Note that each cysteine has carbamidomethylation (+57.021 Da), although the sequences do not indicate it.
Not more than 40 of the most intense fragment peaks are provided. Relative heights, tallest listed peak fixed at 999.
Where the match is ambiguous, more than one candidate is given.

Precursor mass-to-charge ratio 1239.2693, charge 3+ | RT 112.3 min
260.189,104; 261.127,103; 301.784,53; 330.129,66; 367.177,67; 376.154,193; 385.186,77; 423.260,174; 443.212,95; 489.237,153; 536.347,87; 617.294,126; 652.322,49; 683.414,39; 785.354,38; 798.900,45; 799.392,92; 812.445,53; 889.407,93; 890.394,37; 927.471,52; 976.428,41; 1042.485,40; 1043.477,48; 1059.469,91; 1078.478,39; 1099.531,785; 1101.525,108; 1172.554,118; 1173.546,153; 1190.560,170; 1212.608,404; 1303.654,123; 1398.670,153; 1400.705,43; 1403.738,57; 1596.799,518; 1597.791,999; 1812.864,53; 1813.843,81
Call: M[Oxidation]LDIQSGQSTLLVDDLSASEPTWIGDDEFLYLK
Match confidence: 99%
Close rivals: none found
Molecular formula: C165H255N37O58S; Theoretical neutral mass: 3714.7862 Da; Cleavages seen: 18 of 32; Protein: Dipeptidyl-peptidase V (SMACR_04565, A0A8S9A5Q7); Organism: Sordaria macrospora; Order taken from the database: M1-L2, S6-Q8, T10-L11, V13-A18, S19-E20, P21-T22, G25-D26, Y31-K33
Fragment annotation:
260.189,104 (?); 261.127,103 (b2); 301.784,53 (?); 330.129,66 (internal VDD); 367.177,67 (internal PTW-H2O); 376.154,193 (b3); 385.186,77 (internal PTW); 423.260,174 (y3); 443.212,95 (internal LVDD); 489.237,153 (b4); 536.347,87 (y4); 617.294,126 (b5); 652.322,49 (?); 683.414,39 (y5); 785.354,38 (?); 798.900,45 (y13^2+); 799.392,92 (?); 812.445,53 (y6); 889.407,93 (b8); 890.394,37 (?); 927.471,52 (y7); 976.428,41 (b9); 1042.485,40 (?); 1043.477,48 (?); 1059.469,91 (b10-H2O); 1078.478,39 (?); 1099.531,785 (y9); 1101.525,108 (?); 1172.554,118 (b11-H2O); 1173.546,153 (b11-NH3); 1190.560,170 (b11); 1212.608,404 (y10); 1303.654,123 (b12); 1398.670,153 (y11); 1400.705,43 (?); 1403.738,57 (?); 1596.799,518 (y13); 1597.791,999 (?); 1812.864,53 (y15); 1813.843,81 (?)

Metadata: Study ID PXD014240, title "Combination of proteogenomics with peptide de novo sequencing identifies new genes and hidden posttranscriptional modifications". This sample is of Sordaria macrospora origin. Sample conditions: strain: R19027 (wild type); genotype: wild type; genome: PRJNA391581; material: mycelium; time: 7 days; medium: BMM liquid medium; method: trypsin digestion, pH 8. Digestion: trypsin.